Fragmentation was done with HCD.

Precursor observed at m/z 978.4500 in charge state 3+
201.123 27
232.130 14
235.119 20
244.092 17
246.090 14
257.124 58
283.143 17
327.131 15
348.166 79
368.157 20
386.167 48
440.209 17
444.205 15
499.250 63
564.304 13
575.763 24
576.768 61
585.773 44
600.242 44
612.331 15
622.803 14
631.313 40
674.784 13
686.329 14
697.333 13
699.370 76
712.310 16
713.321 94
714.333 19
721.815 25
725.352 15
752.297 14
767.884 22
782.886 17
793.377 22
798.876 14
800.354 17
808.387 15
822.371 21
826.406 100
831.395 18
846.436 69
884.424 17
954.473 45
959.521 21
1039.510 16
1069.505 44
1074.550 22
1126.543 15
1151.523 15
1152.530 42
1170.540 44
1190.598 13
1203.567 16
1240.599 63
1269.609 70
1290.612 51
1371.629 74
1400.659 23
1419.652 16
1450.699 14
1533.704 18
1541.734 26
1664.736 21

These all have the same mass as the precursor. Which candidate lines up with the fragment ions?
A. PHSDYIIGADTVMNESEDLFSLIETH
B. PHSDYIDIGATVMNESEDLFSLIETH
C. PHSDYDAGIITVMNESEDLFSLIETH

Which one? A, PHSDYIIGADTVMNESEDLFSLIETH.

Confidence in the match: firm
Annotated peaks: [(826.406, "b7"), (713.321, "b6"), (348.166, "b6-H2O 2+"), (699.370, "y6"), (1269.609, "b12"), (846.436, "y7"), (1240.599, "y22-NH3 2+"), (499.250, "y4"), (576.768, "b11-H2O 2+"), (257.124, "y2"), (1290.612, "y11"), (386.167, "y3"), (954.473, "b9"), (1069.505, "b10"), (1170.540, "b11"), (600.242, "b5"), (585.773, "b11 2+"), (1152.530, "b11-H2O"), (201.123, "internal-TV"), (1400.659, "b13"), (1074.550, "y9"), (822.371, "b15 2+"), (959.521, "y8"), (1664.736, "y14"), (368.157, "y3-H2O"), (235.119, "b2"), (1533.704, "y13"), (244.092, "internal-NE"), (1419.652, "y12"), (1203.567, "y10"), (612.331, "y5"), (808.387, "b7-H2O"), (246.090, "internal-MN")]